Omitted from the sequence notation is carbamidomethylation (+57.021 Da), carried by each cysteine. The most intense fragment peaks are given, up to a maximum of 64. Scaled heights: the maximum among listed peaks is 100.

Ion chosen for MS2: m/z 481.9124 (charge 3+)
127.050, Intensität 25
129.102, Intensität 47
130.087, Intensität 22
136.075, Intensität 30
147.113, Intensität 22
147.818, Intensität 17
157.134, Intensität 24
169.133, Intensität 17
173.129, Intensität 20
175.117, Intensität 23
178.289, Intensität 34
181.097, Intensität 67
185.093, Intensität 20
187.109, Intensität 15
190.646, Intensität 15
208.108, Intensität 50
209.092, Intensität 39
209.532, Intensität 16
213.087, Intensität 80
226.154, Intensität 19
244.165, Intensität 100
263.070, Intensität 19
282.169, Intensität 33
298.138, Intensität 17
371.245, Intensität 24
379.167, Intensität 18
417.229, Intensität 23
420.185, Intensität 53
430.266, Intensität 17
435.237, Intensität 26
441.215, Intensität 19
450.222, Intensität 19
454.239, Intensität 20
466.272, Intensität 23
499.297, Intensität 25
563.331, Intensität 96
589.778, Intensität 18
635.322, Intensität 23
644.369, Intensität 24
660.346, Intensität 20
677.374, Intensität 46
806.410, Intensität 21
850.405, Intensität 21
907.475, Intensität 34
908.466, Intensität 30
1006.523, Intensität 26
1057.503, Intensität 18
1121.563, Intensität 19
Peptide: QPPDVTENPYRK, 0.99
Mods: none
Molecular formula: C63H98N18O21
From protein: CWF19-like protein 1 (CWF19L1, Q69YN2)
Location: 257-268
Protein's organism: Homo sapiens
Neutral mass: 1442.715 Da
Explained peaks: y1-H2O 129.102; y1-NH3 130.087; immonium Y 136.075; y1 147.113; b2-H2O 208.108; b2-NH3 209.092; y4++ 282.169; b4-H2O 420.185; y7++ 454.239; y3 466.272; y4 563.331; y5-NH3 660.346; y5 677.374; y6 806.410; y7 907.475; y8 1006.523; y9 1121.563

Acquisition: The sample originates from Homo sapiens. Sample conditions: strain: OSU-CLL; material: cells; treatment: alkyne-tagged analog 19; time: 2 h; extract: click-chemistry biotin azide streptavidin pull-down, tryptic digest. The proteins had been digested by trypsin. Acquisition details: instrument Orbitrap Fusion Lumos, fragmentation HCD.